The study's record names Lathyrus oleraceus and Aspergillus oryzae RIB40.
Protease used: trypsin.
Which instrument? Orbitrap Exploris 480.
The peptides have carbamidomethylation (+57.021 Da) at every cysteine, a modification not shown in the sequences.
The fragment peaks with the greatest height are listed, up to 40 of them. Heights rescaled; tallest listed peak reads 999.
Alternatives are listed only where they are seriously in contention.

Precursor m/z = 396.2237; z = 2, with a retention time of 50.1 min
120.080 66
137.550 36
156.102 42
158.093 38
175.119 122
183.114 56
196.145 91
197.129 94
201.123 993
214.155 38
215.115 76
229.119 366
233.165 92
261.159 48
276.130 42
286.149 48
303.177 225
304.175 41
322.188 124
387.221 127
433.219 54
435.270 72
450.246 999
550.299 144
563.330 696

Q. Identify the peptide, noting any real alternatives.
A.
* DLIFAGR (fairly high, 95%)

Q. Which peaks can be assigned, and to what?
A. 120.080 = imm(F), 158.093 = y1-NH3, 175.119 = y1, 201.123 = a2, 215.115 = y2-NH3, 229.119 = b2, 233.165 = int(IF-CO), 261.159 = int(IF), 286.149 = y3-NH3, 303.177 = y3, 387.221 = parent-H2O(2+), 433.219 = y4-NH3, 450.246 = y4, 563.330 = y5

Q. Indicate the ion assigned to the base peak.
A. The ion y4 accounts for m/z 450.246: the last 4 residues (FAGR), charge 1+.

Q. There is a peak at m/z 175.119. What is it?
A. The ion observed at m/z 175.119 is y1. It represents the last residue (R), charge 1+.